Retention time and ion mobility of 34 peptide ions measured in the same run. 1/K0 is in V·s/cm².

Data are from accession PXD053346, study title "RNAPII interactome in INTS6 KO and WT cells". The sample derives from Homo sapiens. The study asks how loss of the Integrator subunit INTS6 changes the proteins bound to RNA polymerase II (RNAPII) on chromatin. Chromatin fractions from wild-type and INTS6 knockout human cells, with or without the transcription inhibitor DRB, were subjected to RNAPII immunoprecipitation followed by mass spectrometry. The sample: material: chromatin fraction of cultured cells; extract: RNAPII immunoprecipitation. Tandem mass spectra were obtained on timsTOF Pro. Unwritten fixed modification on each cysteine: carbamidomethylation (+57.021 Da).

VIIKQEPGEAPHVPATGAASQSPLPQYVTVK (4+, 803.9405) RT 24.8 min; 1/K0 = 1.037
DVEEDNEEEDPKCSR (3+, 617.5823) RT 7.8 min; 1/K0 = 0.859
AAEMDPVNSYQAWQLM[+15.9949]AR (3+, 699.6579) RT 30.2 min; 1/K0 = 0.918
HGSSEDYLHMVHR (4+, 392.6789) RT 14.8 min; 1/K0 = 0.687
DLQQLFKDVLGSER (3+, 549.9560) RT 42.7 min; 1/K0 = 0.803
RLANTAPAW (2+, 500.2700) RT 19.5 min; 1/K0 = 0.797
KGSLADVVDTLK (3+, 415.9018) RT 26.1 min; 1/K0 = 0.725
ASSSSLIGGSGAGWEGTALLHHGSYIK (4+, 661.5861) RT 28.2 min; 1/K0 = 0.954
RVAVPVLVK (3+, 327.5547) RT 19.6 min; 1/K0 = 0.661
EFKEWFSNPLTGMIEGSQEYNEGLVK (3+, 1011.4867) RT 42.1 min; 1/K0 = 1.014
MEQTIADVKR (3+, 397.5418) RT 11.3 min; 1/K0 = 0.715
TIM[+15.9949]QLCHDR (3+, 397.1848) RT 9.3 min; 1/K0 = 0.694
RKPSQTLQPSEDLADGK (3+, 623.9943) RT 11.9 min; 1/K0 = 0.815
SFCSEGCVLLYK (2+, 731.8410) RT 26.7 min; 1/K0 = 0.969
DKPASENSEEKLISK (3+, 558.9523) RT 10.6 min; 1/K0 = 0.808
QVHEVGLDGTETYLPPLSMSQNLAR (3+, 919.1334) RT 33.2 min; 1/K0 = 0.980
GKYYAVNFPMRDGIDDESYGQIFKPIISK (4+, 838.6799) RT 33.3 min; 1/K0 = 1.000
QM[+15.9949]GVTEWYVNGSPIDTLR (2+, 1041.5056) RT 32.9 min; 1/K0 = 1.154
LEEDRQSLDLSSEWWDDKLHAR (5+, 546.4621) RT 27.9 min; 1/K0 = 0.816
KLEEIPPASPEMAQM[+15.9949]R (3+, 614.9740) RT 18.2 min; 1/K0 = 0.823
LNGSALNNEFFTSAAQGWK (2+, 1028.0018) RT 34.9 min; 1/K0 = 1.156
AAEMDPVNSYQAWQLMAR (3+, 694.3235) RT 35.3 min; 1/K0 = 0.914
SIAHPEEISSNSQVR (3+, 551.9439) RT 12.5 min; 1/K0 = 0.852
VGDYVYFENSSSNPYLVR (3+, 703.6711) RT 30.9 min; 1/K0 = 0.945
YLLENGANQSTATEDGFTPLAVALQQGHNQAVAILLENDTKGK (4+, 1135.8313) RT 42.5 min; 1/K0 = 1.259
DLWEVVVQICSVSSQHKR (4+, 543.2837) RT 40.9 min; 1/K0 = 0.778
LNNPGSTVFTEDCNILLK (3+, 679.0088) RT 33.2 min; 1/K0 = 0.885
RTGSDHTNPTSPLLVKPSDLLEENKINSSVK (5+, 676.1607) RT 25.8 min; 1/K0 = 0.978
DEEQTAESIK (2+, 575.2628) RT 10.9 min; 1/K0 = 0.844
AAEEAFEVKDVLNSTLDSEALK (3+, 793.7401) RT 35.1 min; 1/K0 = 1.012
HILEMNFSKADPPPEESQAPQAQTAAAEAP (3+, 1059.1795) RT 25.2 min; 1/K0 = 1.026
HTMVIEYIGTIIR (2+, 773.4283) RT 34.9 min; 1/K0 = 1.029
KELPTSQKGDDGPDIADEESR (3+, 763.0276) RT 12.3 min; 1/K0 = 0.878
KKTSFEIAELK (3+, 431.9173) RT 16.7 min; 1/K0 = 0.782